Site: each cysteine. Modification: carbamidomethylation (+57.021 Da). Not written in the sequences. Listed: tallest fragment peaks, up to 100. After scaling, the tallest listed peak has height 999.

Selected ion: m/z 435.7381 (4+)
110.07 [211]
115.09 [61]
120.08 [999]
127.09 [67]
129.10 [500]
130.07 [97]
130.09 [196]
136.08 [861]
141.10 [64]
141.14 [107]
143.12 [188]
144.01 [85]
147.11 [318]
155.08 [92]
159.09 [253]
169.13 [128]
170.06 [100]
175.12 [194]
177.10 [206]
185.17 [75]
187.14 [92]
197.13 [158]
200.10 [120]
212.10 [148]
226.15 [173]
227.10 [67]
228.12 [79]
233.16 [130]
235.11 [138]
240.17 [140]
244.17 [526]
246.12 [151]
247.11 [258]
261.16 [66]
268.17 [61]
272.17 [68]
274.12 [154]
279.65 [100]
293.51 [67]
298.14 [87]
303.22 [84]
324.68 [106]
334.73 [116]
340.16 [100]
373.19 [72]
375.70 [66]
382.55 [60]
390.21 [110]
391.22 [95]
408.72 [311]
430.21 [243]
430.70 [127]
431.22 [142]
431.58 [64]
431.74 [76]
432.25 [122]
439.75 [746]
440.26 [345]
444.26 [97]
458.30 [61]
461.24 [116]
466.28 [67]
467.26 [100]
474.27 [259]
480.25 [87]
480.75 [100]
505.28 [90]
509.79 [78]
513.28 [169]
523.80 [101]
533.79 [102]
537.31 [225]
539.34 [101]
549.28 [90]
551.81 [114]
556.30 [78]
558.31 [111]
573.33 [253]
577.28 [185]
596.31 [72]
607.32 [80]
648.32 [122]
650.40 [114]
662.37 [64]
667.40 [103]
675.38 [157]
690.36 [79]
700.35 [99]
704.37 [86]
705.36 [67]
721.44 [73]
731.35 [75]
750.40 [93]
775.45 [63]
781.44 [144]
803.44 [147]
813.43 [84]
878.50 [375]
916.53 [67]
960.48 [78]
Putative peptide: QYVGFAT(-h2o)LPNQVHRK (90%)
Formula: C80H122N24O20 | Calculated mass: 1738.9267 Da | Intensity explained: 41% | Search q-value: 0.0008 | Stretches of unproven order: Q1-V3, A6-L8, V12-H13
Peak labels:
immonium H 110.07
immonium F 120.08
y(1)-H2O 129.10
y(1)-NH3 130.09
immonium Y 136.08
y(1) 147.11
int. AT(-h2o)L 268.17
b(2)-H2O 274.12
y(7)³⁺ 293.51
y(2) 303.22
int. PNQ 340.16
b(3)-H2O 373.19
y(10)³⁺ 382.55
y(6)²⁺ 391.22
b(4)-H2O 430.21
y(11)³⁺ 431.58
y(7)²⁺ 439.75
y(4) 539.34
y(10)²⁺ 573.33
b(5)-H2O 577.28
b(6)-H2O 648.32
y(5) 667.40
y(12)²⁺ 675.38
b(7)-H2O 731.35
y(6) 781.44
y(7) 878.50

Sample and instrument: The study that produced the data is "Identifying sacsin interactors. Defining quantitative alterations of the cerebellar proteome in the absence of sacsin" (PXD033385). Organisms in this study: Homo sapiens and Mus musculus. Experimental condition: strain: C57BL/6; material: cerebellum; genotype: wild type; extract: whole tissue lysate (8 M urea); method: Orbitrap Exploris 480. Enzyme: trypsin. Tandem mass spectra were obtained by HCD.